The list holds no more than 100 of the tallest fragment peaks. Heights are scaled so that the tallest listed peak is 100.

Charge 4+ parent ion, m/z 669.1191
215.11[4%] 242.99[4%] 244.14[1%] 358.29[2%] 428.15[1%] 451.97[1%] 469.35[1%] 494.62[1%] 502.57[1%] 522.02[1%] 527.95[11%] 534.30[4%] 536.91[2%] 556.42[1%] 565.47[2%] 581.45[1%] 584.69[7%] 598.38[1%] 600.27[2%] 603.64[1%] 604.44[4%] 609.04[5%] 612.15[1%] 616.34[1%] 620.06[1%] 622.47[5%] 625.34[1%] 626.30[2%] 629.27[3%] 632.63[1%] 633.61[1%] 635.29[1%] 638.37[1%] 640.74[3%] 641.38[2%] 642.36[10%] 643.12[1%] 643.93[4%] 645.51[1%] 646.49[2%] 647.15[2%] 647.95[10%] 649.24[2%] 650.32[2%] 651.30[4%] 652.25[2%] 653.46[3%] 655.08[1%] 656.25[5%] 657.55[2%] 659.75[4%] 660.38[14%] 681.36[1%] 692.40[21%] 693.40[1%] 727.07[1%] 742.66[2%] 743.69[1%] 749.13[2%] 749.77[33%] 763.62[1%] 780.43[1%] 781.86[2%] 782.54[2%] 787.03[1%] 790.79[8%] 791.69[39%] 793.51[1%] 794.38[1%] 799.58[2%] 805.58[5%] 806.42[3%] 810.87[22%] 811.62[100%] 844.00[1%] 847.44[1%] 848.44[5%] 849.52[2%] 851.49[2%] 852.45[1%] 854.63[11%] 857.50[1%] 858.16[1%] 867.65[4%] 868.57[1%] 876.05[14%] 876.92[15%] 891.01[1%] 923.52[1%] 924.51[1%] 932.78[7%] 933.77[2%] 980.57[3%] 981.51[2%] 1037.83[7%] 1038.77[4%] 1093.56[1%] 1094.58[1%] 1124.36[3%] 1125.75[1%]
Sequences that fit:
  [+57.0215]-LEGQDPLLGLPPRVEIEANKSVNK, low
  LEGQD[+57.0215]PLLGLPPRVEIEANKSVNK, low
  LE[+57.0215]GQDPLLGLPPRVEIEANKSVNK, very low
The site of the modification is ambiguous.
Organism: Mus musculus
Explained peaks for the leading candidate: 527.95: y14(3+), 876.05: y16(2+) +GL, 932.78: y17(2+) +L, 1037.83: y19(2+) +PL, 692.40: y19(3+), 600.27: b5, 980.57: b9, 981.51: b9 13C

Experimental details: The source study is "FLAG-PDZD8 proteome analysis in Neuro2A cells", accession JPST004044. Sample from Mus musculus. The study identifies proteins that associate with PDZD8 in mouse neuroblastoma Neuro2A cells. FLAG-PDZD8 complexes were immunopurified from cells stably expressing FLAG-PDZD8 or a control vector, and peptides found in the control were subtracted to define PDZD8 interactors. FLAG immunopurification from whole cell extracts, SDS-PAGE with silver staining, shotgun LC-MS/MS on an LTQ Orbitrap. Sample details: strain: Neuro2A; material: cells; extract: FLAG immunoprecipitate. Digestion of the proteins employed trypsin. Instrument: LTQ Orbitrap. Fragment tolerance: 0.5 m/z.